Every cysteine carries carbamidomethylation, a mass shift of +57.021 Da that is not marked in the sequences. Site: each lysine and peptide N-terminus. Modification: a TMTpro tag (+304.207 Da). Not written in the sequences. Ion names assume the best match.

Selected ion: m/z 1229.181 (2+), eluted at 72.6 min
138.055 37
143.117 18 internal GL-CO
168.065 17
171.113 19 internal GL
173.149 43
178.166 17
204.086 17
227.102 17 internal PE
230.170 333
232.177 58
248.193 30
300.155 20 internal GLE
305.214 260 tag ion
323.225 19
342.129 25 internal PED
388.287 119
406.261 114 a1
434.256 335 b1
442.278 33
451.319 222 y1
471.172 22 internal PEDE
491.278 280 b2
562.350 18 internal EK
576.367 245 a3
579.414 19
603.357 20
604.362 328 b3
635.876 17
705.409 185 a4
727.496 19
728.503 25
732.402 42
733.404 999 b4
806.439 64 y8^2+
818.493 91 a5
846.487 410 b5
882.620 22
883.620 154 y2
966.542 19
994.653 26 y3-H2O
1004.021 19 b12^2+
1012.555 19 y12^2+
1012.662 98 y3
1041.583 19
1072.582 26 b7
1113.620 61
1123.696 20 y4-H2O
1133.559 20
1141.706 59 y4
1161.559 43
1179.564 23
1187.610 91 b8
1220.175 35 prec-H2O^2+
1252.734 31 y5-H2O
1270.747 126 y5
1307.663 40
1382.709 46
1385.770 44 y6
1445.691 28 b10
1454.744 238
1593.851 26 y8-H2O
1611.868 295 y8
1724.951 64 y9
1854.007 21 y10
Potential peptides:
1) EGLELPEDEEEKK	0.99
PTMs: only the fixed ones | Elemental formula: C89[13C]21H180N18[15N]6O37 | Calculated mass: 2456.3468 Da | Intensity explained: 78% | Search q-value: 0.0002 | Residues the ladder does not order: P6-E7

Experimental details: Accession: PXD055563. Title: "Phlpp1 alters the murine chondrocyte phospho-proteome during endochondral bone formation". The sample was obtained from Mus musculus. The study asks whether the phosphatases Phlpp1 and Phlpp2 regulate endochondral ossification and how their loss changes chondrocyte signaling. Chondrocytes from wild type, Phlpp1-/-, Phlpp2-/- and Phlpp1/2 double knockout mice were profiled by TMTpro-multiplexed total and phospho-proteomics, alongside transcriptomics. Sample details: material: chondrocytes; extract: total protein (unenriched); fraction: 02. The digesting enzyme was trypsin. Run on Orbitrap Fusion Lumos.